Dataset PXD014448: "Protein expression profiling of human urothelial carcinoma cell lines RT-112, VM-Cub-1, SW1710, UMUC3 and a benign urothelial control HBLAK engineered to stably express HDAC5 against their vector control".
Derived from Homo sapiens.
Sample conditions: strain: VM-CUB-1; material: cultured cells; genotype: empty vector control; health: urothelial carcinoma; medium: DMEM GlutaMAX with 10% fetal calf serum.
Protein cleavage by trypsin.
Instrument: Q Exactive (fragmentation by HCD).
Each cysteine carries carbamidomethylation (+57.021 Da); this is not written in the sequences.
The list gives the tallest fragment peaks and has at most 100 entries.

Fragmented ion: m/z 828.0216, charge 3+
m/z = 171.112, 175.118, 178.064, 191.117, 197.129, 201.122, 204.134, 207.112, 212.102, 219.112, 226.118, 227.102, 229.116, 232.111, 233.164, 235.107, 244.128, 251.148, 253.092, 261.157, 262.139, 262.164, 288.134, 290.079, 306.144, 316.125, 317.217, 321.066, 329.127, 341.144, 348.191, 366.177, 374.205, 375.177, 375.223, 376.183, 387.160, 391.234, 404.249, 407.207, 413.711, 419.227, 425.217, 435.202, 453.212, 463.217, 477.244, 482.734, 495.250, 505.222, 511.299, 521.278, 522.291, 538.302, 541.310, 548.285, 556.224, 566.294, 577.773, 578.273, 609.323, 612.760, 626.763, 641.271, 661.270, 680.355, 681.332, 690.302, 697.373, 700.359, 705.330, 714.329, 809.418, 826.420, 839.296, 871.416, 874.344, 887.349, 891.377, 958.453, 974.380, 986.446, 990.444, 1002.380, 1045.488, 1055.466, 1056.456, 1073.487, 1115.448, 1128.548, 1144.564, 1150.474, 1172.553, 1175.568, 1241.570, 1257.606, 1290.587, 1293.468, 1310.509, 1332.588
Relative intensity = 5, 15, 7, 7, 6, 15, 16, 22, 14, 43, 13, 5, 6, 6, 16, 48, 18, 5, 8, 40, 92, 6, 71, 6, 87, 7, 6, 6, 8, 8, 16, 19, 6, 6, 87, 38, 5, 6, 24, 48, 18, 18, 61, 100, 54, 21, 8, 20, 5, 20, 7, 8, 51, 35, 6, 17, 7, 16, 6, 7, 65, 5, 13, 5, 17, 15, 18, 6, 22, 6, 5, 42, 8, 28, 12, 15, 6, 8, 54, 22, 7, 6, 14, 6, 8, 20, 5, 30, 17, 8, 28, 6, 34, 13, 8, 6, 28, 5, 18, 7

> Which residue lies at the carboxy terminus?
The residue is lysine (K).

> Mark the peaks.
* 175.118 = b_3-H2O++
* 244.128 = y_2-NH3
* 261.157 = y_2
* 316.125 = internal SNN
* 376.183 = y_3
* 387.160 = internal SNNA
* 413.711 = b_7++
* 505.222 = y_4
* 511.299 = b_5
* 577.773 = b_10-H2O++
* 578.273 = b_10-NH3++
* 680.355 = b_6-NH3
* 690.302 = y_6
* 697.373 = b_6
* 826.420 = b_7
* 874.344 = y_8-NH3
* 891.377 = y_8
* 958.453 = a_8
* 986.446 = b_8
* 990.444 = y_9
* 1045.488 = a_9
* 1055.466 = b_9-H2O
* 1056.456 = b_9-NH3
* 1073.487 = b_9
* 1150.474 = y_10
* 1172.553 = b_10
* 1293.468 = y_11-NH3
* 1310.509 = y_11
* 1332.588 = b_11

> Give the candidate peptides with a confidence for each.
RPIGSWECSVCCVSNNAEDNK 99%

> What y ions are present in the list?
y2, y3, y4, y6, y8, y9, y10 and y11.

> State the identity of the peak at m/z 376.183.
The ion y_3 accounts for m/z 376.183: the last 3 residues (DNK), charge 1+.